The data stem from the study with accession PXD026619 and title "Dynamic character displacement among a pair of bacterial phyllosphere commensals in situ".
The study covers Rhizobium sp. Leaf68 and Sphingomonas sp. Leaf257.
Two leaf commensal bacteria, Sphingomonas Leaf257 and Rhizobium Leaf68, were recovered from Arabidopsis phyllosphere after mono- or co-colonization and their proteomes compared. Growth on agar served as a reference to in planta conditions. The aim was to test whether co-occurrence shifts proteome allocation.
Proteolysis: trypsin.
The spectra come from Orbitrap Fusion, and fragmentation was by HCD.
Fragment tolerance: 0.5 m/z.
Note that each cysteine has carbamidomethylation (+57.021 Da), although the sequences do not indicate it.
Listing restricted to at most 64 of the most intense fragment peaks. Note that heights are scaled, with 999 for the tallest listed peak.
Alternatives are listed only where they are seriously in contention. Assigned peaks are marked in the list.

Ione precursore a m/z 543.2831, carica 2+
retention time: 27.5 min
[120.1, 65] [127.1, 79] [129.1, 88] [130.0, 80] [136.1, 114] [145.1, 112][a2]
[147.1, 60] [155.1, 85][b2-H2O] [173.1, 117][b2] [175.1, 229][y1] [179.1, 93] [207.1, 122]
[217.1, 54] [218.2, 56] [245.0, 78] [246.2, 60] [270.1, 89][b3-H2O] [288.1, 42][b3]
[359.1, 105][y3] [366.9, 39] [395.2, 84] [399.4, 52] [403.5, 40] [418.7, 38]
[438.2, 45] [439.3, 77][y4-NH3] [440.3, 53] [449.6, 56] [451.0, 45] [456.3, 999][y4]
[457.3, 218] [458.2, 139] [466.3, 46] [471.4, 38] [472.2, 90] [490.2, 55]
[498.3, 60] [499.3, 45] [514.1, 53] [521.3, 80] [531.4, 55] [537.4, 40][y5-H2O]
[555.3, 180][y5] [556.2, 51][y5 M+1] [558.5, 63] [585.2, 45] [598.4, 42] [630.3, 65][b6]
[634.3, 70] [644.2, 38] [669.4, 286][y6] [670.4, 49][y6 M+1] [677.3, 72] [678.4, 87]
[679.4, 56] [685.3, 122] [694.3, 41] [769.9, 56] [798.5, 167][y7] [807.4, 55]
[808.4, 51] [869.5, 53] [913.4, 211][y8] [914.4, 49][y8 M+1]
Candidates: {"ATDENVPIAR": 0.99}
Molecular formula: C45H76N14O17; Calculated monoisotopic mass: 1084.5513 Da; Mass error: +0.3 ppm; Matched intensity: 49%; Bonds covered: 7 of 9; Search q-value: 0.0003; Observed mass: 1084.552 Da; Order taken from the database: A1-T2, I8-A9